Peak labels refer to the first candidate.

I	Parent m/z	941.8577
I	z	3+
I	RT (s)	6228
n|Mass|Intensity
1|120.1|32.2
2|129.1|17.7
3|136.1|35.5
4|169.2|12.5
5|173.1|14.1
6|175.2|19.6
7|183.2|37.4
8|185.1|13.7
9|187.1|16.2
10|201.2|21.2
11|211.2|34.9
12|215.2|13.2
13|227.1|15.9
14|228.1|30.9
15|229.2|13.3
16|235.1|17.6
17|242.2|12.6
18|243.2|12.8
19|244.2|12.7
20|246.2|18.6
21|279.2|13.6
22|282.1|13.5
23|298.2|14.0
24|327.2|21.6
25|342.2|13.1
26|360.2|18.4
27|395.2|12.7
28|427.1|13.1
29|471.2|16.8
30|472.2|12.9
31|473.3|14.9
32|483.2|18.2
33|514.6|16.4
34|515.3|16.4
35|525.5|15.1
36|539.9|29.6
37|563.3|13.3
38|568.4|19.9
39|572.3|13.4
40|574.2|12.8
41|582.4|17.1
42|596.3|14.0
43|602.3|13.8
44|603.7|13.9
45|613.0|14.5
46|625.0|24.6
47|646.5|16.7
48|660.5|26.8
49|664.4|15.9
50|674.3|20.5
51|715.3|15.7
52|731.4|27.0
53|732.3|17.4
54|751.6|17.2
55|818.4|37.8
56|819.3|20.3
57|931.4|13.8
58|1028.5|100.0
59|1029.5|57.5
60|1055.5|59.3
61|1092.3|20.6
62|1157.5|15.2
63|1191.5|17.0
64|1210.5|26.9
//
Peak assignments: 279.2 y_2 +PY, 674.3 y_6, 731.4 y_7 +G, 818.4 y_8 +S, 931.4 y_9 +L, 1028.5 y_10 +P, 1157.5 y_11 +E, 211.2 b_2 +LP, 395.2 b_4 +LA, 664.4 b_6 +LR, 483.2 b_9^2 +PGM[+15.9949], 539.9 b_10^2 +L, 596.3 b_11^2 +I, 625.0 b_12^2 +G, 660.5 b_13^2 +A, 751.6 b_15-H2O^2, 183.2 a_2, 120.1 imm. F, 136.1 imm. Y, 819.3 y_8+i, 1029.5 y_10+i
Suggested sequence: LPLALRPGM[+15.9949]LIGALSFEPLSGPAARPY (confidence 99%)
PTMs: oxidation on M9; Formula: C131H211N33O34S; Calculated mass: 2822.5517 Da; Bond coverage: 15 of 26; Specificity: one end was not made by the enzyme; Order taken from the database: L1-P2, L3-A4, L5-R6, P7-M9, L14-F16, P22-R25, P26-Y27

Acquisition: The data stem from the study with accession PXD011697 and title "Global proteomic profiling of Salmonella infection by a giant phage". This sample is of Salmonella phage SPN3US origin. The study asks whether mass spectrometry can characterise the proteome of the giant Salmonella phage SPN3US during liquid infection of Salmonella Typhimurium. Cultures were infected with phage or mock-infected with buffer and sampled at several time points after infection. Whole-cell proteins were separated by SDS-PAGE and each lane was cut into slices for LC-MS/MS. Conditions of this sample: material: cells; medium: M9CA medium with glucose. The protease here was trypsin. Note that the instrument was Orbitrap Fusion Lumos. Expect fragment mass errors of up to 0.5 m/z.